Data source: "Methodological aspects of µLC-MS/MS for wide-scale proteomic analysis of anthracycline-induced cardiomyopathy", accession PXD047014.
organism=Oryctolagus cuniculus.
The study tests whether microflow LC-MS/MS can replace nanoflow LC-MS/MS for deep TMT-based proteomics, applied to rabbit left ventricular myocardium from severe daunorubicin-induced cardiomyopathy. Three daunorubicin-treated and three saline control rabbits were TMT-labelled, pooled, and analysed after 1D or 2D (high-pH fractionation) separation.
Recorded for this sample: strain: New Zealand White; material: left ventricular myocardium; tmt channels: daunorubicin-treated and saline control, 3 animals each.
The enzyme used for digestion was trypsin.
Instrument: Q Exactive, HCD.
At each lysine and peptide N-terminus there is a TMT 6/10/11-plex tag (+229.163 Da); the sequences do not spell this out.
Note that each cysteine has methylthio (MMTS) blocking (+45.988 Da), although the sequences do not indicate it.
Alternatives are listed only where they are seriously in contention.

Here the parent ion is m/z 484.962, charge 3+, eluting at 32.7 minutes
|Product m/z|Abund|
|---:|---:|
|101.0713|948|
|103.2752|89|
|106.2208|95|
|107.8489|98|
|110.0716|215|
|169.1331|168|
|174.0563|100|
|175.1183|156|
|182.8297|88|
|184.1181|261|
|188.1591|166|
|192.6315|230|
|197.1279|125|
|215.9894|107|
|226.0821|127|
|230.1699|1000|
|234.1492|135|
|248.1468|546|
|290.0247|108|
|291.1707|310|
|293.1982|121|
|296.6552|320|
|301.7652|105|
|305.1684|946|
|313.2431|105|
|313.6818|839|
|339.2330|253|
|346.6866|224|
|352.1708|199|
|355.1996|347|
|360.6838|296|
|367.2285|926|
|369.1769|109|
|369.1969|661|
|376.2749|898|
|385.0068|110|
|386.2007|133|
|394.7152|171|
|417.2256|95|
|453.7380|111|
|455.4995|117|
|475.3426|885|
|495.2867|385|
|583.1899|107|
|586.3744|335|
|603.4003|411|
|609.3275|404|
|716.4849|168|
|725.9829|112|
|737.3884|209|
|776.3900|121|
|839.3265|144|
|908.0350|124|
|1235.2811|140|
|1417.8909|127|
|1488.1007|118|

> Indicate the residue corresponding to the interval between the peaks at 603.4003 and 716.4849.
With a residue mass of 113.0841, leucine or isoleucine (L/I) matches the gap of 113.0846.

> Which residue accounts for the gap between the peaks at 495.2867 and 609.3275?
A residue mass of 114.0429, that of asparagine (N), matches the observed gap of 114.0408.

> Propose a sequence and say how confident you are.
HQNQLQVK
Certainty: firm, 99%

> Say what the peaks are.
intact tag 230.1699
imm(Q) 101.0713
b3^2 305.1684
b1 367.2285
y1 376.2749
y2 475.3426
b4^2 369.1969
b2^2 248.1468
y3 603.4003
b3 609.3275
b2 495.2867
y3-NH3 586.3744
b3-NH3^2 296.6552
b4-NH3^2 360.6838
b1^2 184.1181
a1 339.2330
imm(H) 110.0716
b4 737.3884
y4 716.4849
b5-NH3^2 417.2256

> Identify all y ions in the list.
y1, y2, y3 and y4.